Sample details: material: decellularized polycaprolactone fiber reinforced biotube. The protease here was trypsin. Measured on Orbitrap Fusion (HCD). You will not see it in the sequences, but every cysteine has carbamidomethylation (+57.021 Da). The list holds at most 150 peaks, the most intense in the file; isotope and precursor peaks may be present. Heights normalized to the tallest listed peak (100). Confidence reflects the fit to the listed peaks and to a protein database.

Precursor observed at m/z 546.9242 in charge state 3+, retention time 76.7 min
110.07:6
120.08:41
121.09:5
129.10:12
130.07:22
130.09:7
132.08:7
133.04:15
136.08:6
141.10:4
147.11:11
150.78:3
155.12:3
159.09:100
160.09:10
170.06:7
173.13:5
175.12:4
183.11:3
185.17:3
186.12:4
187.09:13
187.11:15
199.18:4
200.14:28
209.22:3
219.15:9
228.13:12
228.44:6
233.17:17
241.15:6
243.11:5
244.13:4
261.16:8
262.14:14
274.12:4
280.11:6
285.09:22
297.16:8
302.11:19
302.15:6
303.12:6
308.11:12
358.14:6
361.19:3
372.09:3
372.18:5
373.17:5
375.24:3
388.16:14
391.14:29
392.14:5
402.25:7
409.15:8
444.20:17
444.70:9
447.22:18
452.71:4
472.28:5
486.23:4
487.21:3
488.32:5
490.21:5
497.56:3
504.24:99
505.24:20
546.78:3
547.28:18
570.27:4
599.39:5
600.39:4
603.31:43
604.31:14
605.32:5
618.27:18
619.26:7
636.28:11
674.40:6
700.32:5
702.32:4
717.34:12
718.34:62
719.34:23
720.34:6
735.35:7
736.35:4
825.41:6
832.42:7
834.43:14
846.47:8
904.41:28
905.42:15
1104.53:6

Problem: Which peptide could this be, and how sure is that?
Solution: NICFTVWDVGGQDK [near certain]

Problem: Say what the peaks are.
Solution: 147.11 y(1), 262.14 y(2), 447.22 y(4), 504.24 y(5), 603.31 y(6), 302.15 y(6)^2, 718.34 y(7), 904.41 y(8), 452.71 y(8)^2, 1104.53 y(10), 228.13 b(2), 388.16 b(3), 636.28 b(5), 735.35 b(6), 129.10 y(1)-18, 130.09 y(1)-17, 244.13 y(2)-18, 372.18 y(3)-18, 373.17 y(3)-17, 187.09 y(3)-17^2, 486.23 y(5)-18, 487.21 y(5)-17, 700.32 y(7)-18, 444.20 y(8)-17^2, 618.27 b(5)-18, 619.26 b(5)-17, 717.34 b(6)-18, 200.14 a(2), 243.11 internal GGQ, 274.12 internal IC, 280.11 internal CF-28, 302.11 internal WD, 308.11 internal CF, 358.14 internal GGQD, 391.14 internal CFT-18, 409.15 internal CFT, 120.08 imm(F), 133.04 imm(C(cam)), 159.09 imm(W), 121.09 imm(F) M+1, 160.09 imm(W) M+1, 303.12 internal WD M+1, 392.14 internal CFT-18 M+1, 444.70 y(8)-17^2 M+1, 505.24 y(5) M+1, 604.31 y(6) M+1, 605.32 y(6) M+2, 719.34 y(7) M+1, 720.34 y(7) M+2, 905.42 y(8) M+1

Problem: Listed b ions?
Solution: b2, b3, b5 and b6.

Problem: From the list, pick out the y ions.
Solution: y1, y2, y4, y5, y6, y7, y8 and y10.